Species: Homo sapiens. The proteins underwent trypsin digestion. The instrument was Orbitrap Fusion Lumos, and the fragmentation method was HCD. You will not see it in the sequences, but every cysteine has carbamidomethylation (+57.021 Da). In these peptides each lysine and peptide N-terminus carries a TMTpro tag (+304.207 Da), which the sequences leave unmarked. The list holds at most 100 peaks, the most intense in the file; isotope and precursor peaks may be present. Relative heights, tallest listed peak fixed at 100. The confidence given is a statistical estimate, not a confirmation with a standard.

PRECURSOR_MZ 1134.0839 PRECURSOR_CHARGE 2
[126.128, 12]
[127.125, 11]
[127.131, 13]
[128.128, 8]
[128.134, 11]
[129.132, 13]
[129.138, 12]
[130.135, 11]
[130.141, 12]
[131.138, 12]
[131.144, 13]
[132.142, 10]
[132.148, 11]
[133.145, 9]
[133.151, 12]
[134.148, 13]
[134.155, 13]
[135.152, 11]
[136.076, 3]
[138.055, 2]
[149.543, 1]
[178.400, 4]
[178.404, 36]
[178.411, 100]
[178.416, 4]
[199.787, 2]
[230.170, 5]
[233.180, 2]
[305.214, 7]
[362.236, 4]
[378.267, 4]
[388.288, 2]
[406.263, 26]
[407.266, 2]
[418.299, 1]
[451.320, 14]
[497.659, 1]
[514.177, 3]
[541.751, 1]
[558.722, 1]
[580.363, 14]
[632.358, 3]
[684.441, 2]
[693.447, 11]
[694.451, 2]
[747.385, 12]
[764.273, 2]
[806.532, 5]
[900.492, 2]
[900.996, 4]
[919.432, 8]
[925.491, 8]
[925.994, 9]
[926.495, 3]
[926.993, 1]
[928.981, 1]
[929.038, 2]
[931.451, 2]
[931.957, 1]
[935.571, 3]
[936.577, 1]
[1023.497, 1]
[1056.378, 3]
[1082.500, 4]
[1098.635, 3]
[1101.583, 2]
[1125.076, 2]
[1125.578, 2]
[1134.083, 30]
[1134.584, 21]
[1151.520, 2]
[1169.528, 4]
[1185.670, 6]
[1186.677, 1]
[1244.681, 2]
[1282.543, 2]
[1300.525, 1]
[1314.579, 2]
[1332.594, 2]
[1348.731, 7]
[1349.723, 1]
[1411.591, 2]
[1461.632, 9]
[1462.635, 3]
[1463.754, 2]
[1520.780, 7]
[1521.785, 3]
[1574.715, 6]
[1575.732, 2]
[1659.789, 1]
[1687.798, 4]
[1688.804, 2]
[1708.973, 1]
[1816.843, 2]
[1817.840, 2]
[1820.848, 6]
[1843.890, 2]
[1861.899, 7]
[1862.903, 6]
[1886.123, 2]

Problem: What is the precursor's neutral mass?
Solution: Neutral mass = 2 × (m/z − 1.00728) = 2266.153 Da.

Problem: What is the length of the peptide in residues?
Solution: A total of 14 residues.

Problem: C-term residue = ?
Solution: Lysine, symbol K.

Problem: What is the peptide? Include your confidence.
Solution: TPEDGDYSYEIIEK (confident)

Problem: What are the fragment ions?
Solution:
p^2+: 1134.083
b1: 406.263
p^2+ isotope: 1134.584
y2: 580.363
y1: 451.320
reporter: 129.132
reporter: 127.131
reporter: 131.144
reporter: 134.155
reporter: 134.148
reporter: 130.141
reporter: 129.138
reporter: 131.138
reporter: 126.128
b4: 747.385
reporter: 133.151
reporter: 130.135
reporter: 132.148
reporter: 135.152
reporter: 128.134
reporter: 127.125
y3: 693.447
reporter: 132.142
b10: 1461.632
reporter: 133.145
reporter: 128.128
b6: 919.432
y10: 1520.780
y13: 1861.899
y8: 1348.731
whole tag: 305.214
y7: 1185.670
b11: 1574.715
y13 isotope: 1862.903
y4: 806.532
a1: 378.267
b12: 1687.798
b8: 1169.528
b7: 1082.500
y5: 935.571
y6: 1098.635
immonium Y: 136.076
b10 isotope: 1462.635
int(PEDGD): 514.177
y10 isotope: 1521.785
b3: 632.358
b13: 1816.843
b13 isotope: 1817.840
y9: 1463.754
y3 isotope: 694.451
b9: 1332.594
b11 isotope: 1575.732
b9-18: 1314.579
b12 isotope: 1688.804
b1 isotope: 407.266
p-18^2+ isotope: 1125.578
p-18^2+: 1125.076
b8-18: 1151.520
y13^2+: 931.451
y13-18: 1843.890
y8 isotope: 1349.723
y13^2+ isotope: 931.957
y5 isotope: 936.577
y7 isotope: 1186.677

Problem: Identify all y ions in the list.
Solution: y1, y2, y3, y4, y5, y6, y7, y8, y9, y10 and y13.